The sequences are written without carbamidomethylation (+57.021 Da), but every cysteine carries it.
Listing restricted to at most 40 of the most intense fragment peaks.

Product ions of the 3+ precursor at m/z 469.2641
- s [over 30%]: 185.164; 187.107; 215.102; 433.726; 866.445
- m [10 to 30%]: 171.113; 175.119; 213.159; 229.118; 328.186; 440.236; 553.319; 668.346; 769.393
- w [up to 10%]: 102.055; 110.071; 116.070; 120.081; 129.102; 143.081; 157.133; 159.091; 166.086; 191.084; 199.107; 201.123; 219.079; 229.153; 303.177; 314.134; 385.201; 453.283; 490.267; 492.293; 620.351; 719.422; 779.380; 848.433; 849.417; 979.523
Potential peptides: {"VLDVIPTDIHQR": "almost certain"}
PTMs: none | Explained intensity: 87% | Bonds covered: 10 of 11 | Taxon: Homo sapiens | Order taken from the database: V1-L2
Ions assigned:
- immonium H, 110.071
- int(PT-28), 171.113
- y1, 175.119
- a2, 185.164
- int(DV-28), 187.107
- int(PT), 199.107
- int(LD-28), 201.123
- b2, 213.159
- int(DV), 215.102
- int(LD), 229.118
- y2, 303.177
- int(PTD), 314.134
- b3, 328.186
- y6(2+), 385.201
- y7(2+), 433.726
- y3, 440.236
- y8(2+), 490.267
- y4, 553.319
- y5, 668.346
- y6, 769.393
- y7-18, 848.433
- y7-17, 849.417
- y7, 866.445
- y8, 979.523

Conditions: Organism(s): Homo sapiens. Sample details: clinical group: rheumatoid arthritis; material: CD14+ monocytes; treatment: tocilizumab; time: 4 months; method: LC-MS/MS Q Exactive. Fragmentation was done with HCD.